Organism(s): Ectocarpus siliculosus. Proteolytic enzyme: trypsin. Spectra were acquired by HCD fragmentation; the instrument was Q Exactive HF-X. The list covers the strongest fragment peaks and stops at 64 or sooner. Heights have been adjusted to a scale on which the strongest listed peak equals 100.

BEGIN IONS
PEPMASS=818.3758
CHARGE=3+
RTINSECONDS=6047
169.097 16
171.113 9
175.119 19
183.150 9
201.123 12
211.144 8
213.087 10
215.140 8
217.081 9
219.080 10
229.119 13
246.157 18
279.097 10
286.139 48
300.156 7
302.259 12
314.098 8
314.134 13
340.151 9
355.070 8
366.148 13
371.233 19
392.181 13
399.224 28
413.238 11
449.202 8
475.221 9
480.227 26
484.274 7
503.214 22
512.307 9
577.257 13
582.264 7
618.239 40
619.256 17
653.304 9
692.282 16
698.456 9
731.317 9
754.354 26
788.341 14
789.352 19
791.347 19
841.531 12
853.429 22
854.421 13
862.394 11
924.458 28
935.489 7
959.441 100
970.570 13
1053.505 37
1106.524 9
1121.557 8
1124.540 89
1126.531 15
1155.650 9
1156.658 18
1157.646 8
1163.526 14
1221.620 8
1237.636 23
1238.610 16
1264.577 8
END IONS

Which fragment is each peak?
175.119 → y1+
246.157 → y2+
286.139 → int(DLG)
314.134 → int(PDT)
340.151 → b3-NH3+
392.181 → int(DLY)
449.202 → int(YDLG)
480.227 → y9++
503.214 → b4-NH3+
577.257 → y5+
582.264 → y11++
618.239 → b5-NH3+
692.282 → y6+
731.317 → b6-NH3+
788.341 → b7-NH3+
789.352 → y15++
791.347 → y7+
862.394 → y8+
959.441 → y9+
1106.524 → y10+
1163.526 → y11+
1264.577 → y12+

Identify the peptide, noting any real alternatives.
QDLYDLGAPDTTGFPAVDTDDAR
Probability: 0.99

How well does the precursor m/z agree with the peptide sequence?
Theory gives m/z 818.3750; the error is then +1.0 ppm.

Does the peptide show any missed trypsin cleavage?
None.

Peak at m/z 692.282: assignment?
Ion y6+ is the peak at m/z 692.282: the last 6 residues (DTDDAR), charge 1+.